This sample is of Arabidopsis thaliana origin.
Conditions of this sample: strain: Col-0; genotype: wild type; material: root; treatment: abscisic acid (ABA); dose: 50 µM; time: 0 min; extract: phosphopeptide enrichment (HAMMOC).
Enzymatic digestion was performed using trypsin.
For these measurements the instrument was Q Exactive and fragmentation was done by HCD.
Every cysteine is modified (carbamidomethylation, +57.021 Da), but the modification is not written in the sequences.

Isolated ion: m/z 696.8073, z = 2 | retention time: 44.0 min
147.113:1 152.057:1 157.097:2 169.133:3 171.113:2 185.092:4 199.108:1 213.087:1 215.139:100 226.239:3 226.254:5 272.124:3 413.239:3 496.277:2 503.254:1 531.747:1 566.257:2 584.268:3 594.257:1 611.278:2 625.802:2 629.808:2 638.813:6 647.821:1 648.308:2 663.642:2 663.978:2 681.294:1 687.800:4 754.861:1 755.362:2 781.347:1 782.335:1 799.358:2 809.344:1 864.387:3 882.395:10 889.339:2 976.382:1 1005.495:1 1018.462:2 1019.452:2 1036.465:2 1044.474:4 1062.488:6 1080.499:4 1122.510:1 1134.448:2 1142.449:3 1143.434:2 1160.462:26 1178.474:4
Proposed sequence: SPSPSGANTT[Phospho]PTPV
P(correct): 90%
Monoisotopic mass: 1391.5970 Da
Error: +2.2 ppm
Explained intensity: 71%
From protein: Ammonium transporter 1 member 1 (AMT1-1, P54144)
Organism: Arabidopsis thaliana
Neutral mass: 1391.600 Da
Stretches of unproven order: S1-P2, P4-A7, N8-T9, P11-T12, P13-V14
Peak labels: 215.139 = y2, 1160.462 = b12-H2O, 882.395 = b10-H3PO4, 1178.474 = b12, 1080.499 = b12-H3PO4, 687.800 = precursor-H2O++, 185.092 = b2, 413.239 = y4, 584.268 = b7, 272.124 = b3, 171.113 = internal PT-CO, 157.097 = a2, 799.358 = b9, 566.257 = b7-H2O, 496.277 = y5-H3PO4, 647.821 = precursor-H3PO4++, 199.108 = internal PT, 809.344 = y7, 781.347 = b9-H2O, 782.335 = b9-NH3, 594.257 = y5